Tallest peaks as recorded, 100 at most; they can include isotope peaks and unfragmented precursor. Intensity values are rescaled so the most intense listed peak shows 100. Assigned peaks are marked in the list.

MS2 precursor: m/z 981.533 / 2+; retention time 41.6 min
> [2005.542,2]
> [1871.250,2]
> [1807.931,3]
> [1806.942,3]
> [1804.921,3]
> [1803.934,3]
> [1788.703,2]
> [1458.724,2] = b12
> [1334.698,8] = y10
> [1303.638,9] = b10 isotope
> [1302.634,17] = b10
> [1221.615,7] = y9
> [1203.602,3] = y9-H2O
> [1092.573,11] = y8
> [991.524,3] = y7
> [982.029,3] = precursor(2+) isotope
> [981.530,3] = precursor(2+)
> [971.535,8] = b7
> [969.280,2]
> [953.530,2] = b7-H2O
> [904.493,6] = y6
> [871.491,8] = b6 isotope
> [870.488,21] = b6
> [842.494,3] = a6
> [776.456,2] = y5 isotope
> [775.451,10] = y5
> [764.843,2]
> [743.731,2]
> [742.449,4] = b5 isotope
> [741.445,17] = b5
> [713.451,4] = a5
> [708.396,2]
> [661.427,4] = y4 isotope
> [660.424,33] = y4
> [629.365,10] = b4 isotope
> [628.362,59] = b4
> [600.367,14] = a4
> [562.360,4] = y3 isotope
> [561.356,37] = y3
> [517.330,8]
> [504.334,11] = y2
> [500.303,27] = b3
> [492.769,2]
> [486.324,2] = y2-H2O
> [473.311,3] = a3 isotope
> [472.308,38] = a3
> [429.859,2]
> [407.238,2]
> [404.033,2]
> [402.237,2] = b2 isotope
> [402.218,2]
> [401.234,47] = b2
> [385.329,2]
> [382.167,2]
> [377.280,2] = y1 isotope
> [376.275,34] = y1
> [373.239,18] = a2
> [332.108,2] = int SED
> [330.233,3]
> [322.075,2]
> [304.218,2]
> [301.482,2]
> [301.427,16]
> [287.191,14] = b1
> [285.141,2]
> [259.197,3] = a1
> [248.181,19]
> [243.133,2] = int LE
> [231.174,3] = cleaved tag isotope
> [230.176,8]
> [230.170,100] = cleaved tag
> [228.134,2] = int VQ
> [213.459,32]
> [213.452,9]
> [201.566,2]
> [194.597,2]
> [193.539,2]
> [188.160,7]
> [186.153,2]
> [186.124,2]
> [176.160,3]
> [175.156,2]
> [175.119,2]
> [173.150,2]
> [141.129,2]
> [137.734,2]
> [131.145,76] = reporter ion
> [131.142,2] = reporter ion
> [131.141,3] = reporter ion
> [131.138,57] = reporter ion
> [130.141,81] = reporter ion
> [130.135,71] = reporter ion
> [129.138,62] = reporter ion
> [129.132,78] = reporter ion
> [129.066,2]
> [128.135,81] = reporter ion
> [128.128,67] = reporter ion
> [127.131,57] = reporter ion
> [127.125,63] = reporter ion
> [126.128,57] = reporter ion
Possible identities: {"[+229.1629]-GNVQLETSEDVGQK[+229.1629]": "almost certain, 99%"}
PTMs: a TMT 6/10/11-plex tag on the N-terminus and a TMT 6/10/11-plex tag on K14; Matched intensity: 89%; Backbone bonds with an ion: 13 of 13; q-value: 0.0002; Protein match: Inositol-trisphosphate 3-kinase A (Itpka, Q8R071); Protein's organism: Mus musculus

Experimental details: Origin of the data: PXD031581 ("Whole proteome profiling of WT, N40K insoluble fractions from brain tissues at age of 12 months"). Material from Mus musculus was analysed. The digestion used trypsin. MS/MS on Q Exactive HF, fragmentation by HCD.